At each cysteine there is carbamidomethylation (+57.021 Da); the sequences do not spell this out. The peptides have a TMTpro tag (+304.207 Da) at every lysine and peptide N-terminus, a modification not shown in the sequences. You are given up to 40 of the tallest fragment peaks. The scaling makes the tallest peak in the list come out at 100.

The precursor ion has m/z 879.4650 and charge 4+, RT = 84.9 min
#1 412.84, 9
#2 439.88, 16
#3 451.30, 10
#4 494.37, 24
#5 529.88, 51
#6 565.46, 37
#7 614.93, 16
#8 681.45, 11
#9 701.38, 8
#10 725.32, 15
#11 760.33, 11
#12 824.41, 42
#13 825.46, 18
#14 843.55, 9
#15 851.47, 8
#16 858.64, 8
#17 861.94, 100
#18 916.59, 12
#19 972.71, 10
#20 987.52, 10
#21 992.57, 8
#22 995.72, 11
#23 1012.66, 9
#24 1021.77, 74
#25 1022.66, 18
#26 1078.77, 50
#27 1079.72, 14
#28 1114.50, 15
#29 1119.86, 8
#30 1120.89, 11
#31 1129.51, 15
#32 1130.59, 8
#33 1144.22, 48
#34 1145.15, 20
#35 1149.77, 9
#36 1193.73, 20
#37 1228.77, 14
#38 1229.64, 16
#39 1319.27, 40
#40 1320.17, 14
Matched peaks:
439.88 y7++
916.59 y12++
1021.77 y14++ +PI
681.45 y14+++
1078.77 y15++ +N
1144.22 y16++ +M
1193.73 y17++ +V
1229.64 y18++ +A
843.55 y19+++ +A
725.32 b4
824.41 b5 +V
412.84 b5++
987.52 b6 +Y
494.37 b6++
529.88 b7++ +A
1129.51 b8 +A
565.46 b8++
614.93 b9++ +V
1319.27 b18++
1114.50 b24+++
1012.66 y14-H2O++
825.46 b5 13C
1130.59 b8 13C
Leading candidate: AYGEVYAAVMNPINEYKDPENILHR
ID confidence: firm, 99%
Competing matches: none in contention
PTMs: only the fixed ones
Theoretical neutral mass: 3513.8212 Da
Backbone bonds with an ion: 11 of 24
Protein: Conserved oligomeric Golgi complex subunit 6 (COG6, Q9Y2V7)
Observed mass: 3513.831 Da
Residues whose order the peaks leave open: A1-E4, P12-I13, N14-D18, P19-H24

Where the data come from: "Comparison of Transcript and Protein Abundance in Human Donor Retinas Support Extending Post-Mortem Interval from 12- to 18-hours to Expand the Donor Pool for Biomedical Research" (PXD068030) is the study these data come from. The origin of the sample is Homo sapiens. Experimental condition: material: retina (macular punch inferior to fovea); mixed in multiplex: post-mortem interval 12 h and 18 h, 7 donors; fraction: high pH fraction 31% acetonitrile. The digestion used trypsin. The mass spectrometer used was Orbitrap Eclipse, with CID as the fragmentation method. Low-resolution MS/MS; allow 0.5 m/z on fragment masses.